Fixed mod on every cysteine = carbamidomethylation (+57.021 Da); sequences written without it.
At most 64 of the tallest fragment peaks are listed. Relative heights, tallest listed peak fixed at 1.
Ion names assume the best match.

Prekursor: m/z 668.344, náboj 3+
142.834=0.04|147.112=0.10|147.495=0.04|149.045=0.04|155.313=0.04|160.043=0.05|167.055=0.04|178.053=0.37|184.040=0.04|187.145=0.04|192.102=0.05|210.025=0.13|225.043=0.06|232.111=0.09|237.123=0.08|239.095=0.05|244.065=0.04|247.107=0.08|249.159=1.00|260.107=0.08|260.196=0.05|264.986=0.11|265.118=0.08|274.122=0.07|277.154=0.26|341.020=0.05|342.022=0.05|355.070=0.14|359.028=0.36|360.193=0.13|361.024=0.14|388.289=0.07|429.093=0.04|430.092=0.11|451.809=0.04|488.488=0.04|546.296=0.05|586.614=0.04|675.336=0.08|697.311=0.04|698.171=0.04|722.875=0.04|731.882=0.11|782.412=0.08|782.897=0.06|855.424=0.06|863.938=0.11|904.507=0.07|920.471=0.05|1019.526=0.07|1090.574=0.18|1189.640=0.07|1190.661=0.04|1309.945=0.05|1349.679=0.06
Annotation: 147.112 y1 +K, 260.196 y2 +L, 388.289 y3 +K, 904.507 y8, 1019.526 y9 +D, 1090.574 y10 +A, 1189.640 y11 +V, 1349.679 y12 +C, 675.336 y12^2, 731.882 y13^2 +L, 782.412 y14^2 +T, 863.938 y15^2 +Y, 920.471 y16^2 +L, 277.154 b2 +YL, 722.875 y13-H2O^2, 855.424 y15-NH3^2, 249.159 a2, 232.111 internal CV-CO, 237.123 internal YT-CO, 247.107 internal YT-H2O, 260.107 internal CV, 265.118 internal YT, 274.122 internal LC
Possible peptides:
1. YLYTLCVADSDKADKLK (prob. 0.99)
Formula: C89H143N21O29S
Protein: 60S ribosomal protein L38 (CHLRE_07g325746v5, Q8GUQ9)
Order not fixed by the main ion series: S10-D14

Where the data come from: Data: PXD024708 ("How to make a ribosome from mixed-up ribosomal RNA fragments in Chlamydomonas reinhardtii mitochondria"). The sample comes from Chlamydomonas reinhardtii. Digested with trypsin. The data come from Q Exactive.